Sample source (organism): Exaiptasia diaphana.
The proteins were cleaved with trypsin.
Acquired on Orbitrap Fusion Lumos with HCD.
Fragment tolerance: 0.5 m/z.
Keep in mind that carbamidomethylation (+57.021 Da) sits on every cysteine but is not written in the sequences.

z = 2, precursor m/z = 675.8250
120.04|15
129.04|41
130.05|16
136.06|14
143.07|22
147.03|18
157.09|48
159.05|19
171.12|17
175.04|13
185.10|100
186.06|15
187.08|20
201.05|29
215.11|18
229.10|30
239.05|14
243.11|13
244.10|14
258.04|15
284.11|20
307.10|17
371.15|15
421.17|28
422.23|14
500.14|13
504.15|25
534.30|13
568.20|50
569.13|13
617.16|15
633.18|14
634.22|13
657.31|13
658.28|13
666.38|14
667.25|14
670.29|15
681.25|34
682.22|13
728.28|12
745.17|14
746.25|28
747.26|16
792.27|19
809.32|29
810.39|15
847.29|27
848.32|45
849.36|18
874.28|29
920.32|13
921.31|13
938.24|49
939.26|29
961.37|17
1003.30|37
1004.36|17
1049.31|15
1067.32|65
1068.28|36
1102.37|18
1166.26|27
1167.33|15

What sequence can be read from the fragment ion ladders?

The precursor sits at m/z 675.8250 with charge 2+, so the neutral mass is 1349.635 Da.

Beginning at water plus a proton (19.018), read the y ions from the C-terminus:
y1 147.03: +128.01 = K/Q
y2 307.10: +160.07 = C(+57.02)
y3 421.17: +114.07 = N
y4 568.20: +147.03 = possibly F, or M(+15.99)
y5 681.25: +113.05 = L/I
y6 809.32: +128.07 = K/Q
y7 938.24: +128.92 = E
y8 1067.32: +129.08 = E
Taking the last y ion from MH+ leaves 283.32 = possibly P + W (order not shown)

For the b series, read from the N-terminus and start from a proton (1.007):
b2 185.10: +184.09 = possibly A + L/I, or P + S (order not shown)
b3 284.11: +99.01 = V
b(n) 670.29: +386.18 = a gap (residues unknown)

From these steps alone: [184.09]VEE(K/Q)L[147.03]NC(K/Q). Leu and Ile weigh the same, so both are written L.

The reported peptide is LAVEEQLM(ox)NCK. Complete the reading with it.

184.09: LA, 184.121 by calculation
147.03: M(ox), 147.035 by calculation
The whole peptide comes to 1349.632 Da, against 1349.635 measured.

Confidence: firm, 99%
Labelled peaks: 147.03 [y1]; 307.10 [y2]; 421.17 [y3]; 568.20 [y4]; 681.25 [y5]; 809.32 [y6]; 938.24 [y7]; 1067.32 [y8]; 534.30 [y8^2]; 185.10 [b2]; 284.11 [b3]; 670.29 [b6]; 129.04 [y1-H2O]; 792.27 [y6-NH3]; 920.32 [y7-H2O]; 921.31 [y7-NH3]; 157.09 [a2]; 569.13 [y4 iso1]; 682.22 [y5 iso1]; 810.39 [y6 iso1]; 939.26 [y7 iso1]; 1068.28 [y8 iso1]